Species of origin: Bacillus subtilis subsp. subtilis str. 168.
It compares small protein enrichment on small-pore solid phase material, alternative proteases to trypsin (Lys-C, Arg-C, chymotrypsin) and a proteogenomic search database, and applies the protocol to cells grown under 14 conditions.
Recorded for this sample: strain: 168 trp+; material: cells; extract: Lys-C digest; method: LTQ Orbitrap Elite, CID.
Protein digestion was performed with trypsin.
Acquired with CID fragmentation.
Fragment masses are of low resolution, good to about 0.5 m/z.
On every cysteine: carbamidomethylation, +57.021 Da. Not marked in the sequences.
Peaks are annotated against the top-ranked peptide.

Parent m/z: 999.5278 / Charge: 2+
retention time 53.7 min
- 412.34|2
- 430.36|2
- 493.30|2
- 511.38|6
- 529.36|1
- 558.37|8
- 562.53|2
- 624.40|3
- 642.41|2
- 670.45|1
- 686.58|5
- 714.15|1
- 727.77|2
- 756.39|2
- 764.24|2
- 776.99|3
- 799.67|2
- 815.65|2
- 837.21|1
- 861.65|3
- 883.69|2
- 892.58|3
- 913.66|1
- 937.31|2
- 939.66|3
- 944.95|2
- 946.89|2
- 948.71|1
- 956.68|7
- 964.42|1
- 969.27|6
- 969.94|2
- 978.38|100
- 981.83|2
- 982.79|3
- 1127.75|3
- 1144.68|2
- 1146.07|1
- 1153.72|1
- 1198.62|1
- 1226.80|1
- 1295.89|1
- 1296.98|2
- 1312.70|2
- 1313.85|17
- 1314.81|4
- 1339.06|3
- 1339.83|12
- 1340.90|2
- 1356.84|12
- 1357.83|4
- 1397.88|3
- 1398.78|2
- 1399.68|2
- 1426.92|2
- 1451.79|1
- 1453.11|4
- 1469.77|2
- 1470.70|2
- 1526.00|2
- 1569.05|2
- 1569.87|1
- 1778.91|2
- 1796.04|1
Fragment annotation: y5 = 558.37, y6 +K = 686.58, y12 = 1356.84, y13 +L = 1469.77, y10-NH3 = 1127.75, y12-NH3 = 1339.83, b5-H2O = 412.34, b6-H2O = 511.38, b7-H2O = 624.40, y12-NH3 iso1 = 1340.90, y12 iso1 = 1357.83
Proposed sequence: TASGIVLPDSAK[Carbamyl]EKPQEGK (85%); alternatively other (15%)
Mods: carbamylation on K12 | Theoretical neutral mass: 1997.0429 Da | Precursor mass error: -0.9 ppm | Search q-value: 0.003 | Precursor neutral mass: 1997.041 Da | Residues whose order the peaks leave open: T1-V6, P8-E13, P15-K19